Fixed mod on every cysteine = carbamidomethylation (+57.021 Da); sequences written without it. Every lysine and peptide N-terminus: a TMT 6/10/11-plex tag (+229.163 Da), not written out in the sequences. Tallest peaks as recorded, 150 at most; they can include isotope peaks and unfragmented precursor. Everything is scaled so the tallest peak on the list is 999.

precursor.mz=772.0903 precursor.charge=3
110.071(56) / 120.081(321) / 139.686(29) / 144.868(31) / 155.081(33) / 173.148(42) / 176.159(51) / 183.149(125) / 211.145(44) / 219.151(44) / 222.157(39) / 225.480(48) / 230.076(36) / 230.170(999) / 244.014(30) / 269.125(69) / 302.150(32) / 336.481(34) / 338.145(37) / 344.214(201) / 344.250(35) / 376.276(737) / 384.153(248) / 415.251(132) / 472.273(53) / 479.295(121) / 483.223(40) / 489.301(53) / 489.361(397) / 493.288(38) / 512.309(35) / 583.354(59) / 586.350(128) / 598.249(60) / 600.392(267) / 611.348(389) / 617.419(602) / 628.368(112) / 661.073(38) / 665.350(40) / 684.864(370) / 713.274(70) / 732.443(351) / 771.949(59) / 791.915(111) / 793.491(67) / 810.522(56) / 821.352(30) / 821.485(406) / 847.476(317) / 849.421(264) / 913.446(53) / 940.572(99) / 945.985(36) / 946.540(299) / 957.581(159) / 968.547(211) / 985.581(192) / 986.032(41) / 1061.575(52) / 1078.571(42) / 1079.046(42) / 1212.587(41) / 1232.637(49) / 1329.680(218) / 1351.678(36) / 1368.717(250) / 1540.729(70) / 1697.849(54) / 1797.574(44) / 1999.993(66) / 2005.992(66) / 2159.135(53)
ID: NAGRPLFPGNDVDDQLK [0.99]
Modifications: only the fixed ones | Elemental formula: C96[13C]8H166N26[15N]2O31 | Theoretical neutral mass: 2313.2483 Da | Intensity explained: 83% | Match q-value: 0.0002 | Source protein: Cyclin-dependent kinase 5 (CDK5, Q00535) | Position in protein: 197-213 | Neutral mass: 2313.249 Da | Specificity: one end was not made by the enzyme | Order taken from the database: P5-F7, G9-N10
Marked peaks: imm(F) (120.081), int. PG (155.081), int. PL-CO (183.149), int. PL (211.145), int. ND (230.076), cleaved tag (230.170), int. PGN (269.125), int. FPG (302.150), b(1) (344.214), y(1) (376.276), int. PGND (384.153), b(2) (415.251), b(3) (472.273), int. PGNDV (483.223), y(2) (489.361), b(7)++ (493.288), int. PGNDVD (598.249), y(3)-NH3 (600.392), b(4)-NH3 (611.348), y(3) (617.419), b(4) (628.368), y(10)++ (665.350), b(11)++ (684.864), y(4) (732.443), b(13)++ (791.915), b(6)-NH3 (821.485), y(5) (847.476), b(14)++ (849.421), b(15)++ (913.446), y(6) (946.540), a(7) (957.581), b(7)-NH3 (968.547), b(7) (985.581), y(16)++ (986.032), y(7) (1061.575), y(9) (1232.637), y(10) (1329.680), b(11)-NH3 (1351.678), b(11) (1368.717), b(14) (1697.849)

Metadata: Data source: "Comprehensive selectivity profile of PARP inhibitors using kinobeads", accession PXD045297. Organism of origin: Homo sapiens. Recorded for this sample: material: lysate mix of HEK293, K-562, HepG2 cells and placenta; method: kinobeads pull-down, TMT labelled. The protein sample was treated with trypsin for digestion.